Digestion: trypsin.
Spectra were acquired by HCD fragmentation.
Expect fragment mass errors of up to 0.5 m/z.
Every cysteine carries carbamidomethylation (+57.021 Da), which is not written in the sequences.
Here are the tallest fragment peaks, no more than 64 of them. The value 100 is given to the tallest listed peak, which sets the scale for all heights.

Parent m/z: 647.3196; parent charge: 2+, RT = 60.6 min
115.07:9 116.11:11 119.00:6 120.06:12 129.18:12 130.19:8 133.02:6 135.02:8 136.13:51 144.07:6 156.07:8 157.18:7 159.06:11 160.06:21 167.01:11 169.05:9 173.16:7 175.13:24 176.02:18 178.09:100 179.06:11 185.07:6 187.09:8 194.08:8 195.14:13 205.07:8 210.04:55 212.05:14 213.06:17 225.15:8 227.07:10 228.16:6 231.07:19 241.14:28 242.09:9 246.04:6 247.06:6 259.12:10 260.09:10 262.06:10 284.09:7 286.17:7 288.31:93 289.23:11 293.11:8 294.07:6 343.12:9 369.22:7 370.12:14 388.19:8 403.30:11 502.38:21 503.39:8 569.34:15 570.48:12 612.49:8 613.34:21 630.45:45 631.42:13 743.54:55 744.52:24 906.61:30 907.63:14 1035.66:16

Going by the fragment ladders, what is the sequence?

For precursor m/z 647.3196 and charge 2+: neutral mass 1292.625 Da.

Reading the y ions from the C-terminus, with water plus a proton (19.018) as the start:
y1 175.13: +156.11 = R
y2 288.31: +113.18 = L/I
y3 403.30: +114.99 = D
y4 502.38: +99.08 = V
y5 630.45: +128.07 = K/Q
y6 743.54: +113.09 = L/I
y7 906.61: +163.07 = Y
y8 1035.66: +129.05 = E
Whole peptide (MH+) minus the last y ion: 257.97 = perhaps E + E

b ladder, read from the N-terminal end, beginning with a proton (1.007):
b2 259.12: +258.11 = perhaps E + E
b3 388.19: +129.07 = E

These singly charged ions give only part of the sequence: <gap 258.11>EYL(K/Q)VDLR. L is written for L/I.

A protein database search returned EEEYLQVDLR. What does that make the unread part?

258.11 Da is EE, whose residues add up to 258.085.
Peptide mass: 1292.625 Da (calculated).

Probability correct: 0.99
Interpreted peaks: 136.13 = imm(Y), 175.13 = y1, 241.14 = b2-H2O, 259.12 = b2, 288.31 = y2, 370.12 = b3-H2O, 388.19 = b3, 403.30 = y3, 502.38 = y4, 503.39 = y4 13C, 612.49 = y5-H2O, 630.45 = y5, 631.42 = y5 13C, 743.54 = y6, 744.52 = y6 13C, 906.61 = y7, 907.63 = y7 13C, 1035.66 = y8